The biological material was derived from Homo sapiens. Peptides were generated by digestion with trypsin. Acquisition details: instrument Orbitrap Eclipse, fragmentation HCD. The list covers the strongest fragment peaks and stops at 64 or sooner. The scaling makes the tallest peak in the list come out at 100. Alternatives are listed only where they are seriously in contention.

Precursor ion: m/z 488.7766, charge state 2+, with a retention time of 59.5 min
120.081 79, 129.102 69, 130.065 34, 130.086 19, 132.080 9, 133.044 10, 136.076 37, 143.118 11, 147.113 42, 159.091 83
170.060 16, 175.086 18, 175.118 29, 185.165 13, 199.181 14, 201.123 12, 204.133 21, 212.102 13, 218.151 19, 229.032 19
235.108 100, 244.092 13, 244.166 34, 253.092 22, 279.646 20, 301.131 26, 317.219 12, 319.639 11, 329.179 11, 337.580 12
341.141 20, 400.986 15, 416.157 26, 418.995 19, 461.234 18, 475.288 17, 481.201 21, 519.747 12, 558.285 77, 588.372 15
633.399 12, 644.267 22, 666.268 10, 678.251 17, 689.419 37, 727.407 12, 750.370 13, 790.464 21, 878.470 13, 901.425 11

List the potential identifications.
WTTLASIGK
Reliability: near certain, 99%

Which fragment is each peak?
147.113 y1; 204.133 y2; 317.219 y3; 475.288 y5; 588.372 y6; 689.419 y7; 790.464 y8; 129.102 y1-H2O; 130.086 y1-NH3; 329.179 internal ASIG; 159.091 immonium W
Likely also present: DFYHDLDPNEAK (3+), giving 218.151 y2; 461.234 y4; 558.285 y5; 678.251 b5; 901.425 y8